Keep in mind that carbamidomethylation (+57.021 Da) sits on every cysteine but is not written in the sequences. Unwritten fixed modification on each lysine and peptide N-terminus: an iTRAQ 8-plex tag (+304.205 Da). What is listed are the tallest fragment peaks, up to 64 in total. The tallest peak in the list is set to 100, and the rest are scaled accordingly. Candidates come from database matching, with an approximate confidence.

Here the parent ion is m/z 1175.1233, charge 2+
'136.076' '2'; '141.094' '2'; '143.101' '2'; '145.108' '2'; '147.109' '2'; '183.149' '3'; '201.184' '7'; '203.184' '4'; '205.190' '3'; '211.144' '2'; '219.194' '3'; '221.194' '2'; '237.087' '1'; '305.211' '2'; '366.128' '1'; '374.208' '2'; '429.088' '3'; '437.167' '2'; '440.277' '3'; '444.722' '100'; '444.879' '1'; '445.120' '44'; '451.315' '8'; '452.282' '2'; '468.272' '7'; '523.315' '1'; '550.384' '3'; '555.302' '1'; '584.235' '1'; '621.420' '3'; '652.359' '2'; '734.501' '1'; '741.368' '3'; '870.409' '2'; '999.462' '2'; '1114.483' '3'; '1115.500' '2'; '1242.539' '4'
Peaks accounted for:
* 451.315 = y1 +K
* 550.384 = y2 +V
* 621.420 = y3 +A
* 734.501 = y4 +L
* 468.272 = b1 +Y
* 555.302 = b2 +S
* 741.368 = b4 +GE
* 870.409 = b5 +E
* 999.462 = b6 +E
* 1114.483 = b7 +D
* 1242.539 = b8 +Q
* 440.277 = a1
* 136.076 = imm(Y)
* 305.211 = cleaved tag
* 1115.500 = b7+i
Sequence: YSGEEEDQPIYLAVK (prob. 0.99)
Mods: only the fixed ones; Formula: C92[13C]14H165N23[15N]2O34; Calculated monoisotopic mass: 2348.2361 Da; Cleavages seen: 11 of 14; Source protein: Neudesin (Nenf, Q6IUR5); Residues the ladder does not order: G3-E4, P9-Y11

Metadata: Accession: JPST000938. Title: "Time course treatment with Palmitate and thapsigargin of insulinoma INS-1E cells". The sample was sourced from Rattus rattus. Sample details: material: INS-1E insulinoma cells; strain: INS-1E. Peptides were generated by digestion with trypsin. Fragmentation was carried out by HCD, with LTQ Orbitrap Velos as the instrument.